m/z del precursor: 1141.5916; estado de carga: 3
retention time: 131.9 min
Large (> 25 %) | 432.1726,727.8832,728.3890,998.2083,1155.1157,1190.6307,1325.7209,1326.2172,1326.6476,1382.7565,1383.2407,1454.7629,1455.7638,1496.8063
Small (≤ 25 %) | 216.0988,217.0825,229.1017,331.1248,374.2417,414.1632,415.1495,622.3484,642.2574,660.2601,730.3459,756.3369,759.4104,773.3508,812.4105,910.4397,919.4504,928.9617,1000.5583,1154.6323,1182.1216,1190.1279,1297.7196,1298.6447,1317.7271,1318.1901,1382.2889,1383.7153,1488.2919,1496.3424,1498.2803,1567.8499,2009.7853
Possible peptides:
- TNDTPMIGTLAGANSLLNALPEEVIQHTFNLK (prob. 90%)
Modified residues: none; Elemental formula: C150H244N40O49S; Precursor mass error: -0.6 ppm; Bond coverage: 13 of 31; Residues the ladder does not order: T1-N2, P5-M6, G8-L10, G12-A19, P21-V24, I25-Q26, T28-F29, N30-K32
Peaks accounted for:
y(12) isotope	1455.7638
y(12)	1454.7629
y(25) 2+ isotope	1326.2172
y(12) 2+ isotope	728.3890
b(4)	432.1726
y(12) 2+	727.8832
y(22) 2+ isotope	1190.6307
y(25) 2+	1325.7209
b(7)	773.3508
b(3)	331.1248
y(5)	622.3484
y(21) 2+	1154.6323
y(8)	1000.5583
y(13)	1567.8499
y(22) 2+	1190.1279
b(2)	216.0988
b(7)-NH3	756.3369
b(6)	660.2601
b(4)-H2O	414.1632
b(4)-NH3	415.1495
y(6)	759.4104
b(6)-H2O	642.2574
y(3)	374.2417

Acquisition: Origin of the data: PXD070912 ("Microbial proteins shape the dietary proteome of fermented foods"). Experimental condition: material: tempeh; extract: SDS lysate, S-Trap tryptic peptides. The digesting enzyme was trypsin. Instrument: Orbitrap Exploris 480, HCD.